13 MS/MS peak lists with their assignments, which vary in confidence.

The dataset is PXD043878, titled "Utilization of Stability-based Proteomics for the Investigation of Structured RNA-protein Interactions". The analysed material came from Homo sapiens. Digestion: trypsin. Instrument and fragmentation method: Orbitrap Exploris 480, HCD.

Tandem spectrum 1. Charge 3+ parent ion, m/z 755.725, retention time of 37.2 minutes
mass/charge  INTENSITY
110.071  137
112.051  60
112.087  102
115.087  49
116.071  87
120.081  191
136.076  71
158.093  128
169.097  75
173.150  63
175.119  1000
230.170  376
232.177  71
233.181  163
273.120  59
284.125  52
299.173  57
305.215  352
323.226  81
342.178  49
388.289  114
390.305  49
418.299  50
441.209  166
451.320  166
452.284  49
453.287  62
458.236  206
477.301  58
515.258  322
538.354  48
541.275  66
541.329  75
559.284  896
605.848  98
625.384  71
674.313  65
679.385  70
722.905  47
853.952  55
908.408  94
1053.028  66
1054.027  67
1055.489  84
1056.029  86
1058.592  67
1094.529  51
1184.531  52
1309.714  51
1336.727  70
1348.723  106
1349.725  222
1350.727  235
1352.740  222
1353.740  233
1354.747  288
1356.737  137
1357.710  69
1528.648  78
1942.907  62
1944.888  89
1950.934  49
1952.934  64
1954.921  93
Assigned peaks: {"y1": 175.119, "y4": 458.236, "y5": 559.284, "y6": 674.313, "y8": 908.408, "y9": 1055.489, "y10": 1184.531, "y13": 1528.648, "b3²⁺": 477.301, "b4²⁺": 541.329, "b5²⁺": 605.848, "b6²⁺": 679.385, "b7²⁺": 722.905, "b9²⁺": 853.952, "y1-NH3": 158.093, "y2-NH3": 273.120, "y4-NH3": 441.209, "y5-H2O": 541.275, "internal PA": 169.097, "internal PAD": 284.125, "Imm-R-NH3": 112.087, "Imm-F": 120.081, "cleaved tag": 305.215}
Leading candidate: (+304.21)-K(+304.21)SEQEFSFDTPADR
Confidence in the match: 99%

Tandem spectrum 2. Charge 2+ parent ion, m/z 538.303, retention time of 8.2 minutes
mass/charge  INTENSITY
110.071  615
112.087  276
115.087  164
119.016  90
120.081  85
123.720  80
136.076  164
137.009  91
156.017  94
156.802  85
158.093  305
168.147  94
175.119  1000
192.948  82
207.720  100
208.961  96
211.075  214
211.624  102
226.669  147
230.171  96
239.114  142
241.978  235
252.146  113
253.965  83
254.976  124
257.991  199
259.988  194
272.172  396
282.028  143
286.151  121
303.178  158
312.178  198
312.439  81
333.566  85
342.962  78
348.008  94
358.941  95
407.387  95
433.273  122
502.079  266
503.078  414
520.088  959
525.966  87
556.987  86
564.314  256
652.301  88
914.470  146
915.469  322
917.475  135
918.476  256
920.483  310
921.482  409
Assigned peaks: {"y1": 175.119, "y2": 312.178, "b2": 433.273, "b3": 564.314, "y1-NH3": 158.093, "Imm-H": 110.071, "Imm-R-NH3": 112.087}
Leading candidate: (+304.21)-GAMVTHR
Confidence in the match: 85%
Other contenders: something else 15%

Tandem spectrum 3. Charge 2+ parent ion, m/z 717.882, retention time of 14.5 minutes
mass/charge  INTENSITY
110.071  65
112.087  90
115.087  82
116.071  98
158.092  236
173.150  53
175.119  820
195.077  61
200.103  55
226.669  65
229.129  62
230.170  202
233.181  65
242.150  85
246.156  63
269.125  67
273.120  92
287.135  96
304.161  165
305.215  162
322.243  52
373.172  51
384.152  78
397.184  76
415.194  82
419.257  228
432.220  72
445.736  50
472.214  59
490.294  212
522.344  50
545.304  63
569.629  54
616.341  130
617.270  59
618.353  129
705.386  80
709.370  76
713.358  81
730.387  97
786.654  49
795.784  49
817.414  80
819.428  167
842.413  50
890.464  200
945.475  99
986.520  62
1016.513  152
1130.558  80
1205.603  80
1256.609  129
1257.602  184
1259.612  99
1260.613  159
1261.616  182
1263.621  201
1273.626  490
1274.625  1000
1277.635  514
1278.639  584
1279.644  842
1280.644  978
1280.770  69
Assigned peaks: {"y1": 175.119, "y2": 304.161, "y3": 432.220, "y4": 545.304, "y5": 616.341, "y6": 730.387, "y7": 817.414, "y8": 945.475, "y9": 1016.513, "b1": 419.257, "b2": 490.294, "b3": 618.353, "b4": 705.386, "b5": 819.428, "b6": 890.464, "y1-NH3": 158.092, "y2-NH3": 287.135, "y3-NH3": 415.194, "y6-NH3": 713.358, "b7-NH3": 986.520, "prec-NH3²⁺": 709.370, "internal SNA": 273.120, "Imm-R-NH3": 112.087, "cleaved tag": 305.215}
Leading candidate: (+304.21)-NAQSNALQER
Confidence in the match: 99%

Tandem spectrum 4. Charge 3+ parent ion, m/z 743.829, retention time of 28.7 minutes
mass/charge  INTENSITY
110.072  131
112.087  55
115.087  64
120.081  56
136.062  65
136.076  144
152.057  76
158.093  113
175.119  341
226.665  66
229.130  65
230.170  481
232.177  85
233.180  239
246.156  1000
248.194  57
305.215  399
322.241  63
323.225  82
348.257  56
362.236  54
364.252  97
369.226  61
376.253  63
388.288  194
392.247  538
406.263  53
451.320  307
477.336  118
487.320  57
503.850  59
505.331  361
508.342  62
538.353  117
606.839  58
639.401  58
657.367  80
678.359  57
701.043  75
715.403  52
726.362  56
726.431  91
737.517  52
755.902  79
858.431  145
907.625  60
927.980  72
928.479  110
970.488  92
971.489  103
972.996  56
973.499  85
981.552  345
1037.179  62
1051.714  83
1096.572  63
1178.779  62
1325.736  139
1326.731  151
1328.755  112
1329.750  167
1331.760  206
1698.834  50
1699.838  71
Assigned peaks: {"y1": 451.320, "y4": 1051.714, "b1": 737.517, "b3": 907.625, "b4²⁺": 503.850, "b6": 1178.779, "cleaved tag": 305.215}
Leading candidate: (+304.21)-K(+304.21)VAVATPAK(+304.21)K(+304.21)
Confidence in the match: 90%

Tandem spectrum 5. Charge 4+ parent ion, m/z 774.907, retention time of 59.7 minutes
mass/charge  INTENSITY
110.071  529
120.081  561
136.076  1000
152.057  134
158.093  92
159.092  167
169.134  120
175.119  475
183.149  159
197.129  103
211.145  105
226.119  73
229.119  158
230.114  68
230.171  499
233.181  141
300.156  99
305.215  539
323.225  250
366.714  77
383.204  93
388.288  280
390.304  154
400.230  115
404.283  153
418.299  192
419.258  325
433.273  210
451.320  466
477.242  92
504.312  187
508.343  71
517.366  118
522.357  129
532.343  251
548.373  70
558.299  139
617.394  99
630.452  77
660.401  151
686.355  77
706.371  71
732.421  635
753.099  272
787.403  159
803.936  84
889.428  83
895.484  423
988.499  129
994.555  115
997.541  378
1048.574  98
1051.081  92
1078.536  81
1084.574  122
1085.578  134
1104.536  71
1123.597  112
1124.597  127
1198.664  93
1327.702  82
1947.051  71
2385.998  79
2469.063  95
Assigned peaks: {"y1": 175.119, "y4": 477.242, "y7": 889.428, "y8": 988.499, "y11²⁺": 803.936, "b1": 419.258, "b2": 532.343, "b3": 660.401, "b7": 1078.536, "y1-NH3": 158.093, "internal LDA": 300.156, "Imm-H": 110.071, "Imm-F": 120.081, "cleaved tag": 305.215}
Leading candidate: (+304.21)-NIQDTSDLDAIAK(+304.21)DVFQHSQSR
Confidence in the match: 90%

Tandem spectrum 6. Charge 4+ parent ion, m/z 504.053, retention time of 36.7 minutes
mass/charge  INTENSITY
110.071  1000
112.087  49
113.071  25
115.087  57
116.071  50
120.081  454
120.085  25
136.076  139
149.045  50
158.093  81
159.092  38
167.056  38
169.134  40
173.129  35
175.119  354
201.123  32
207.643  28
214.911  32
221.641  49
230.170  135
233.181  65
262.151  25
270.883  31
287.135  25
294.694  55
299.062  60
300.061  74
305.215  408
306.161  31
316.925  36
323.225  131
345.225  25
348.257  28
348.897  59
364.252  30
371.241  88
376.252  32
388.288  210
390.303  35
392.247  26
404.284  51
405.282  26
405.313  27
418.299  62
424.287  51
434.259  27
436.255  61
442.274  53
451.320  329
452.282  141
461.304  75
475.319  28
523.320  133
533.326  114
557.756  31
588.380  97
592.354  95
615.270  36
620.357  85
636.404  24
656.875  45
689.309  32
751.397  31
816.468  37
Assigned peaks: {"y1": 451.320, "y2": 588.380, "y2²⁺": 294.694, "b1": 418.299, "b2": 533.326, "b3": 620.357, "b4": 751.397, "b5²⁺": 592.354, "b6²⁺": 656.875, "a1": 390.303, "Imm-H": 110.071, "cleaved tag": 305.215}
Leading candidate: (+304.21)-LDSMK(+304.21)ELHK(+304.21)
Confidence in the match: 99%

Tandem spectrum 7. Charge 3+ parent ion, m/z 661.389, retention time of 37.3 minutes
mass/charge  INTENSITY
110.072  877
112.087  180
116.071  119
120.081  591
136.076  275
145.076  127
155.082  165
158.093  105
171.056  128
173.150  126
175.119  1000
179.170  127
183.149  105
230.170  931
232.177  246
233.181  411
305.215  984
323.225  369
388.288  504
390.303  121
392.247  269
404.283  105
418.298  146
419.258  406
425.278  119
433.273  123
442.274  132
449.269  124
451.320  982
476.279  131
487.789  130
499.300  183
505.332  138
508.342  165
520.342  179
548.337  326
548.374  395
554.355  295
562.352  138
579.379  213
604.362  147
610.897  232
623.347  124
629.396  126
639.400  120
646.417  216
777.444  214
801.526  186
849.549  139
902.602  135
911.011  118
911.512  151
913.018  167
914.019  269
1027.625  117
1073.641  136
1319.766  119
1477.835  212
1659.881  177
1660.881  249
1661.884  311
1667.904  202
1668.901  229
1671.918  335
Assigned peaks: {"y1": 175.119, "y4": 849.549, "y4²⁺": 425.278, "y9": 1319.766, "y11": 1477.835, "b1": 392.247, "b2": 505.332, "b3": 562.352, "b6": 777.444, "y1-NH3": 158.093, "Imm-R-NH3": 112.087, "cleaved tag": 305.215}
Leading candidate: (+304.21)-SIGTGGIQDLK(+304.21)ER
Confidence in the match: 90%

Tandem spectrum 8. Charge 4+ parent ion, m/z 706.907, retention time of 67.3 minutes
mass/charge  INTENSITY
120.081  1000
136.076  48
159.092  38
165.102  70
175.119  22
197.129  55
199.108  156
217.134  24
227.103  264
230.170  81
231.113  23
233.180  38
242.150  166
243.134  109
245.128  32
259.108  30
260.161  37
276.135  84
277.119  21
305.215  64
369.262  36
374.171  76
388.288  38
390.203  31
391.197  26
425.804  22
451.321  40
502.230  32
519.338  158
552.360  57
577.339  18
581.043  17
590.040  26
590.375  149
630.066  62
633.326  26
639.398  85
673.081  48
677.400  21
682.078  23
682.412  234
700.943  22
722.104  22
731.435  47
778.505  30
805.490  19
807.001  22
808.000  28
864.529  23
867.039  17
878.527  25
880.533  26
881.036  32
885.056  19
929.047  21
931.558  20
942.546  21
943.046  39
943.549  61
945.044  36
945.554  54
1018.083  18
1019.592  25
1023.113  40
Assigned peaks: {"y2": 260.161, "y5": 633.326, "b1²⁺": 369.262, "b2²⁺": 425.804, "b6²⁺": 778.505, "b6³⁺": 519.338, "b7³⁺": 552.360, "b8²⁺": 885.056, "b8³⁺": 590.375, "b9³⁺": 639.398, "b10²⁺": 1023.113, "b10³⁺": 682.412, "b11³⁺": 731.435, "y2-H2O": 242.150, "y2-NH3": 243.134, "y3-NH3": 390.203, "internal PE-CO": 199.108, "internal FP-CO": 217.134, "internal PE": 227.103, "internal FP": 245.128, "internal FE-H2O": 259.108, "internal FQ": 276.135, "internal FE": 277.119, "internal EFP": 374.171, "internal PEFQ": 502.230, "Imm-F": 120.081, "cleaved tag": 305.215}
Leading candidate: (+304.21)-K(+304.21)LTGK(+304.21)DVNFEFPEFQL
Confidence in the match: 99%

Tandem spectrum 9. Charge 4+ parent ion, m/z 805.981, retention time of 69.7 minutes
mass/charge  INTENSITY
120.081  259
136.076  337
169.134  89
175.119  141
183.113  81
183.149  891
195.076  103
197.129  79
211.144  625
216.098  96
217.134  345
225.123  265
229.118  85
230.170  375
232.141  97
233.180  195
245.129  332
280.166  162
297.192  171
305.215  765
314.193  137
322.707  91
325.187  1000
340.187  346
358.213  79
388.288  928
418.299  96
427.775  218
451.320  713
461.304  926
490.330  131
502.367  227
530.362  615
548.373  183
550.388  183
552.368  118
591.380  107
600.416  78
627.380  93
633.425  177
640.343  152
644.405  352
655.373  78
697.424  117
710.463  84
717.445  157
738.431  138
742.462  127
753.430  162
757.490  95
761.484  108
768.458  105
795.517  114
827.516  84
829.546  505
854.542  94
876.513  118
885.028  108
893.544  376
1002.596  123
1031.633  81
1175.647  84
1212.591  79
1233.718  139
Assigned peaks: {"y1": 451.320, "y2": 550.388, "y3": 697.424, "y5": 893.544, "y8²⁺": 742.462, "y10²⁺": 827.516, "b3": 340.187, "y3-CH4SO": 633.425, "y5-CH4SO": 829.546, "y5-NH3": 876.513, "y8-CH4SO²⁺": 710.463, "y10-CH4SO²⁺": 795.517, "b2-H2O": 225.123, "Imm-F": 120.081, "cleaved tag": 305.215}
Leading candidate: (+42.01)-SLPLNPK(+304.21)PFLNGLTGK(+304.21)PVM(+15.99)VK(+304.21)
Confidence in the match: 90%

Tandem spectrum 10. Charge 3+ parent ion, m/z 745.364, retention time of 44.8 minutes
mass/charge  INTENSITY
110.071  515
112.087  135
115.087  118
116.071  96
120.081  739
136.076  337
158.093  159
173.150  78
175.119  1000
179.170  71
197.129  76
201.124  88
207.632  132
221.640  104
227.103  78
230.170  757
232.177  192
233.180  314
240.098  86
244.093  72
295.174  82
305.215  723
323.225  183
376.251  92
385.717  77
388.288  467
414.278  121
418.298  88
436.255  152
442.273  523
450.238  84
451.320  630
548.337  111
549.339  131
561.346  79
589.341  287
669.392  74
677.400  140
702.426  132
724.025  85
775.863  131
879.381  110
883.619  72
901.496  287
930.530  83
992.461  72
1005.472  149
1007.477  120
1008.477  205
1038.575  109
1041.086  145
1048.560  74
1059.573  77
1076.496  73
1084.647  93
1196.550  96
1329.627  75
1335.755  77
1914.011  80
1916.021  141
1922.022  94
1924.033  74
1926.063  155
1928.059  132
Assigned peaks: {"y1": 175.119, "y9": 879.381, "y10": 992.461, "y12": 1196.550, "y1-NH3": 158.093, "prec-CH4SO³⁺": 724.025, "Imm-R-NH3": 112.087, "Imm-F": 120.081, "cleaved tag": 305.215}
Leading candidate: (+304.21)-SIDM(+15.99)DRGFLSGPMGSGMR
Confidence in the match: 60%
Other contenders: something else 40%

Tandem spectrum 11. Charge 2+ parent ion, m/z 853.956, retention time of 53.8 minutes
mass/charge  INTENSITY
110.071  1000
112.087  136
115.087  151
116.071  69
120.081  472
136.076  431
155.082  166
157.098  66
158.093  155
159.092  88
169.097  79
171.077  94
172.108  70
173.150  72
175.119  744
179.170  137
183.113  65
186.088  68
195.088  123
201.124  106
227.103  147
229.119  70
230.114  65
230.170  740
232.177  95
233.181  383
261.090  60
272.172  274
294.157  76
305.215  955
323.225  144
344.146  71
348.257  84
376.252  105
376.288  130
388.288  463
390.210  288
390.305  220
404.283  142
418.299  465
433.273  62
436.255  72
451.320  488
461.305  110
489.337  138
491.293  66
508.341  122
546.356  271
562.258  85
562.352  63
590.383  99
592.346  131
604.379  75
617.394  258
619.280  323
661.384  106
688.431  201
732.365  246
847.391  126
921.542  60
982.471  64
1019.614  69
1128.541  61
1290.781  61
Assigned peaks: {"y1": 451.320, "b1": 418.299, "b2": 489.337, "b3": 592.346, "b7": 1128.541, "y2-NH3": 562.352, "a1": 390.305, "Imm-F": 120.081, "cleaved tag": 305.215}
Leading candidate: (+304.21)-LACMEEFQK(+304.21)
Confidence in the match: 98%

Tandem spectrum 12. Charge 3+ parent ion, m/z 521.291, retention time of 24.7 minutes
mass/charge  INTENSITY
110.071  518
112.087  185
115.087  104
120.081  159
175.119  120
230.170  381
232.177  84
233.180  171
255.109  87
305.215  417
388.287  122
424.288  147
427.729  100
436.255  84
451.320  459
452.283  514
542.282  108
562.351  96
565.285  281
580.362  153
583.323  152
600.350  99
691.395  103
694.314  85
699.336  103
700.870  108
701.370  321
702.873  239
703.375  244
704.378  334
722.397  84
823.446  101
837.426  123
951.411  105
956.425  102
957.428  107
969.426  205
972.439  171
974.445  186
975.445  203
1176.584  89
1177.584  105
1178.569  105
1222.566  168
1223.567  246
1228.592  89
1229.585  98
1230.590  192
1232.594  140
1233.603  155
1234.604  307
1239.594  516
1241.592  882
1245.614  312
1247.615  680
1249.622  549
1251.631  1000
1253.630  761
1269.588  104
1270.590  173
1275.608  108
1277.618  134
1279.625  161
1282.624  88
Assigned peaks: {"y1": 451.320, "y2": 580.362, "y4": 823.446, "b1": 452.283, "b2": 583.323, "b4²⁺": 427.729, "y2-H2O": 562.351, "y3-NH3": 691.395, "b3-NH3": 722.397, "b4-NH3": 837.426, "a1": 424.288, "Imm-R-NH3": 112.087, "Imm-F": 120.081, "cleaved tag": 305.215}
Leading candidate: (+304.21)-FMRDQEK(+304.21)
Confidence in the match: 90%

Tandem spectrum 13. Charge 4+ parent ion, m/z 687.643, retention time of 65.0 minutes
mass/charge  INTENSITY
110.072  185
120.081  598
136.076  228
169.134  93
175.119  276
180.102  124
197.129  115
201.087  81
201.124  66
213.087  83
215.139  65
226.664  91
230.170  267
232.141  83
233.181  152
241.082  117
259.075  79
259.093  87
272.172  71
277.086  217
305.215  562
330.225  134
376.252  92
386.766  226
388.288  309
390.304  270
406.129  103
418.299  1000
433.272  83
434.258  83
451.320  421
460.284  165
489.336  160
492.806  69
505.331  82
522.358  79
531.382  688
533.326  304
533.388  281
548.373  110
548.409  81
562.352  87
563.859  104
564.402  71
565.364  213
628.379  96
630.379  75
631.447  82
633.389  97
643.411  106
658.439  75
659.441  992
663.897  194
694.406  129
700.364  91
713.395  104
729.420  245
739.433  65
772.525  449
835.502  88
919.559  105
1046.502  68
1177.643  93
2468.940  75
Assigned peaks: {"y1": 451.320, "y2": 565.364, "y3": 694.406, "y4²⁺": 563.859, "y5²⁺": 628.379, "y6²⁺": 663.897, "y7²⁺": 729.420, "b1": 418.299, "b2": 531.382, "b3": 659.441, "b4": 772.525, "b5": 919.559, "b7": 1177.643, "a1": 390.304, "a3": 631.447, "internal AE": 201.087, "internal EE-H2O": 241.082, "internal M(+15.99)E-H2O": 259.075, "internal EE": 259.093, "internal M(+15.99)E": 277.086, "internal M(+15.99)EE": 406.129, "internal EK(+304.21)": 562.352, "internal AEK(+304.21)": 633.389, "cleaved tag": 305.215}
Leading candidate: (+304.21)-LIQLM(+15.99)EEIMAEK(+304.21)ENK(+304.21)
Confidence in the match: 99%